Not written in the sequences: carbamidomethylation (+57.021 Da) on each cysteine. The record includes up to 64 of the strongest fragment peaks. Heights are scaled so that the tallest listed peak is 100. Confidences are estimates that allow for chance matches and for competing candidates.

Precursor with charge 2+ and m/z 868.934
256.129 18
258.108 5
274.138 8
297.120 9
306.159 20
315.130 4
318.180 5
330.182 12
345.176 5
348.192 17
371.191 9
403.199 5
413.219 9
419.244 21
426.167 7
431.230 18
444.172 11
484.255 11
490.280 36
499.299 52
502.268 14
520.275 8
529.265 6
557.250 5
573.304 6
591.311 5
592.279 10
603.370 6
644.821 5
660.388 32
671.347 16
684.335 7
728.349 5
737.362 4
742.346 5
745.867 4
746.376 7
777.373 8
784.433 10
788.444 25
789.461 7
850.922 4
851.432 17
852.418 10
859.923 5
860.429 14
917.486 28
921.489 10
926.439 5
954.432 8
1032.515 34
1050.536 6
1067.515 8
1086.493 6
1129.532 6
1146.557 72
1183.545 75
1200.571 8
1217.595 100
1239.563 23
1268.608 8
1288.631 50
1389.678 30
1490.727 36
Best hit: FVTTAANDEQGLALMR
P(correct): 0.99
Modifications: none
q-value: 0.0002
Neutral mass: 1735.853 Da
Cleavage: one end was not made by the enzyme
Explained peaks: 256.129 [int(TTA-H2O)]; 258.108 [int(EQ)]; 274.138 [int(TTA)]; 297.120 [int(EQG-H2O)]; 306.159 [y2]; 315.130 [int(EQG)]; 330.182 [b3-H2O]; 345.176 [int(TTAA)]; 348.192 [b3]; 419.244 [y3]; 431.230 [b4-H2O]; 490.280 [y4]; 502.268 [b5-H2O]; 520.275 [b5]; 573.304 [b6-H2O]; 591.311 [b6]; 603.370 [y5]; 644.821 [y12++]; 660.388 [y6]; 745.867 [y14++]; 788.444 [y7]; 859.923 [prec-H2O++]; 860.429 [prec-NH3++]; 917.486 [y8]; 1032.515 [y9]; 1129.532 [y10-NH3]; 1146.557 [y10]; 1200.571 [y11-NH3]; 1217.595 [y11]; 1288.631 [y12]; 1389.678 [y13]; 1490.727 [y14]

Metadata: organism=Myxococcus xanthus DK 1622. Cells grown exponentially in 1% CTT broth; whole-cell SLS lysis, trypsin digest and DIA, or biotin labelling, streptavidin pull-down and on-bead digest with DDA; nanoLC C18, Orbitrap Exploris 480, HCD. The sample: strain: DK1622 background; material: cells. Enzyme: trypsin. Which instrument and fragmentation? Orbitrap Exploris 480 and HCD.